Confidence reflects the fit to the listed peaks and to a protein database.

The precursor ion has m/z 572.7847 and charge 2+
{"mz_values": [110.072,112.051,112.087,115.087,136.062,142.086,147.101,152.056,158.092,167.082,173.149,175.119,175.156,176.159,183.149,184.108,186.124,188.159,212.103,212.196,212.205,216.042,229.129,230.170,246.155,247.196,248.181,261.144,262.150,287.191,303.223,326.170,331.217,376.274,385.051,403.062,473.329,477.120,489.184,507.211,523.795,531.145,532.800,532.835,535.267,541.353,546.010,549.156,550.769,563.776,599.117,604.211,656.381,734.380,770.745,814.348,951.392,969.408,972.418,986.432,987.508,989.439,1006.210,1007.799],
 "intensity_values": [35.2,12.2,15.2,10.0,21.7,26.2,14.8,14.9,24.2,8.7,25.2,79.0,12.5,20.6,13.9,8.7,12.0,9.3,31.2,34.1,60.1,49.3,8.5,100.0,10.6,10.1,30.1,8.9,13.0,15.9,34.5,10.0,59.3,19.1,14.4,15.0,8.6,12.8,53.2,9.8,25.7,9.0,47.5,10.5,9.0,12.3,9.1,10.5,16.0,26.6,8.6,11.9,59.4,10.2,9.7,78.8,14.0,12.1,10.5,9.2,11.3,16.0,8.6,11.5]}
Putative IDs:
1. [TMT6plex]-TPIDY[Phospho]AR, probability 0.95
Modifications: a TMT 6/10/11-plex tag on the N-terminus and phosphorylation on Y5; Order taken from the database: P2-I3
Peak assignments: 112.09 [immonium R-NH3] | 158.09 [y1-NH3] | 175.12 [y1] | 216.04 [immonium Y(ph)] | 229.13 [y2-NH3] | 230.17 [whole tag] | 246.16 [y2] | 303.22 [a1] | 326.17 [internal PID] | 331.22 [b1] | 489.18 [y3] | 523.80 [precursor-H3PO4++] | 541.35 [b3] | 563.78 [precursor-H2O++] | 604.21 [y4] | 656.38 [b4] | 814.35 [y6]

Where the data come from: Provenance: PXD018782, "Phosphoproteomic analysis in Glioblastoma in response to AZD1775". Organism(s): Homo sapiens. Proteolysis was carried out with trypsin. Precursor fragmentation: HCD.